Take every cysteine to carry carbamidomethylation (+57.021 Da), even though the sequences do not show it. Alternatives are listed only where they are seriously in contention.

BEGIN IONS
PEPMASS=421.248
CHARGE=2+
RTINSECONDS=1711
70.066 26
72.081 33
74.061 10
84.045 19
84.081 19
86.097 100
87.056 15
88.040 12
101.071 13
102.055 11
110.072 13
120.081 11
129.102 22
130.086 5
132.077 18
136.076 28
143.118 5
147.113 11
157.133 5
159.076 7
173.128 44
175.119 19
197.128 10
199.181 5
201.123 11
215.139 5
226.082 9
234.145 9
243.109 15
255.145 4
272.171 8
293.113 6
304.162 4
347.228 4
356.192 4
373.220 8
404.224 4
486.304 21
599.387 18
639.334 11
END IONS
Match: NQLLTPR
Certainty: confident, 99%
Close rivals: none in contention
Bonds covered: 5 of 6
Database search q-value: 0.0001
Residues the ladder does not order: N1-Q2
Annotation: Imm-L/I at 86.097 | Imm-P at 70.066 | y4 at 486.304 | y1 at 175.119 | Imm-Q-NH3 at 84.045 | y5 at 599.387 | b2 at 243.109 | a1 at 87.056 | Imm-Q at 101.071 | LT-H2O internal at 197.128 | Imm-T at 74.061 | b2-NH3 at 226.082 | y2 at 272.171 | y3 at 373.220 | LT internal at 215.139 | y2-NH3 at 255.145 | b3 at 356.192

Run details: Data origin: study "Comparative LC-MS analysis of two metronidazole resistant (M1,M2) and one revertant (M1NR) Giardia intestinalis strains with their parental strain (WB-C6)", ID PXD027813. Source species: Giardia lamblia ATCC 50803. The sample: material: trophozoite cells; medium: TYI-S-33; strain: WB-C6; genotype: parental, metronidazole sensitive. Protein cleavage by trypsin. MS2 spectra: HCD, acquired on Q Exactive Plus.